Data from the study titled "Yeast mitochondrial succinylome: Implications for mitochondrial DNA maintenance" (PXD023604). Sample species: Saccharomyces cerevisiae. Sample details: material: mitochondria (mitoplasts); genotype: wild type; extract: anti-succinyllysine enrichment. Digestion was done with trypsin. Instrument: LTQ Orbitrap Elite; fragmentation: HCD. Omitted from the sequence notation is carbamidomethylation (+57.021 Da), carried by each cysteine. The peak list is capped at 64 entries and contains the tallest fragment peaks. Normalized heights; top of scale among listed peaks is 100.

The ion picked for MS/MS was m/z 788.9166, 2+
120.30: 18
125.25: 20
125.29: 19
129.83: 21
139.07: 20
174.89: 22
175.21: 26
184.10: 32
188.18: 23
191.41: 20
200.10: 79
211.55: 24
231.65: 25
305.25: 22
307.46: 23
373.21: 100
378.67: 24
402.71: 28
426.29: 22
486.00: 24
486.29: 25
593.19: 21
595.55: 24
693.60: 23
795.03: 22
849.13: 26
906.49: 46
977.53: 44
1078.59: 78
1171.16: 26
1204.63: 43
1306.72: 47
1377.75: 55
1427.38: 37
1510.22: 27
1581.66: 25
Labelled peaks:
| m/z | ion |
|---|---|
| 373.21 | y3+ +PEK |
| 486.29 | y4+ +L |
| 906.49 | y8+ |
| 977.53 | y9+ +A |
| 1078.59 | y10+ +T |
| 1377.75 | y12+ +AK[Succinyl] |
| 200.10 | b2+ +AQ |
| 1204.63 | b11+ |
Match: AQAK[Succinyl]TASGLYLPEK, probability 0.90
Formula: C70H113N17O24
Explained intensity: 40%
Protein match: 10 kDa heat shock protein, mitochondrial (HSP10, P38910)
Protein positions: 25-38
Taxon: Saccharomyces cerevisiae
Residues whose order the peaks leave open: A1-Q2, A3-K4, S7-Y10, P12-K14